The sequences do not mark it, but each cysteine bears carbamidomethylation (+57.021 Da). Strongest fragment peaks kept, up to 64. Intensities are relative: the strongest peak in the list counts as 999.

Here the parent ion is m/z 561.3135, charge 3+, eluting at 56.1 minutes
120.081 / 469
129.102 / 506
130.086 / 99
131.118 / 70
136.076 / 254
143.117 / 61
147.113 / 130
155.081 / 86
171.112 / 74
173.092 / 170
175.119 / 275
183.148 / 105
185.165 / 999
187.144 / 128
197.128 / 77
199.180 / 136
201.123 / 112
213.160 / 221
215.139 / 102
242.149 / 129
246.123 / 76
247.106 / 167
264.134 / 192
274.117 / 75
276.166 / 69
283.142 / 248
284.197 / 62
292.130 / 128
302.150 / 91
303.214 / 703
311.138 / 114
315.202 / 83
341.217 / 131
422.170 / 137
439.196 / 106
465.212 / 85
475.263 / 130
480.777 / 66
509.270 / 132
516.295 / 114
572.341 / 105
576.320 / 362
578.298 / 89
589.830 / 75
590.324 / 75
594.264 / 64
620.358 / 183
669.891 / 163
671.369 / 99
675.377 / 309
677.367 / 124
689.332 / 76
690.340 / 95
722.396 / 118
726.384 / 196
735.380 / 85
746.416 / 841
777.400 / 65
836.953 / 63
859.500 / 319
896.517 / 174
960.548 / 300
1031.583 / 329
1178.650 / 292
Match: VIQYFATIAATGDLAK [fairly high]
Modified residues: none
Calculated monoisotopic mass: 1680.9087 Da
Explained intensity: 57%
Bonds covered: 9 of 15
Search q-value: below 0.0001
Protein match: Myosin-3 (Myh3, P13541)
Taxon: Mus musculus
Observed mass: 1680.919 Da
Identified fragments: 120.081 = imm. F, 129.102 = y1-H2O, 130.086 = y1-NH3, 136.076 = imm. Y, 147.113 = y1, 155.081 = internal AT-H2O, 173.092 = internal AT, 185.165 = a2, 187.144 = internal TI-CO, 201.123 = y2-NH3, 213.160 = b2, 215.139 = internal TI, 292.130 = internal QY, 341.217 = b3, 480.777 = y10^2, 516.295 = y11^2, 589.830 = y12^2, 671.369 = y13^2, 675.377 = y7, 722.396 = b6, 726.384 = y14-H2O^2, 735.380 = y14^2, 746.416 = y8, 859.500 = y9, 960.548 = y10, 1031.583 = y11, 1178.650 = y12

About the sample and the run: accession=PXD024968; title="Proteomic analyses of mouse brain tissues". The origin of the sample is Mus musculus. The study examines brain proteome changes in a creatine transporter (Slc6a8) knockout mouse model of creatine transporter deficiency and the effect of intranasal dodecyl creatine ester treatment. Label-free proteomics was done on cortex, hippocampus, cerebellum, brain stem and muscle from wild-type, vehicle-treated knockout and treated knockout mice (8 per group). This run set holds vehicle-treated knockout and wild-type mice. Digestion protease: trypsin. Note that the data were acquired on Q Exactive HF with HCD fragmentation.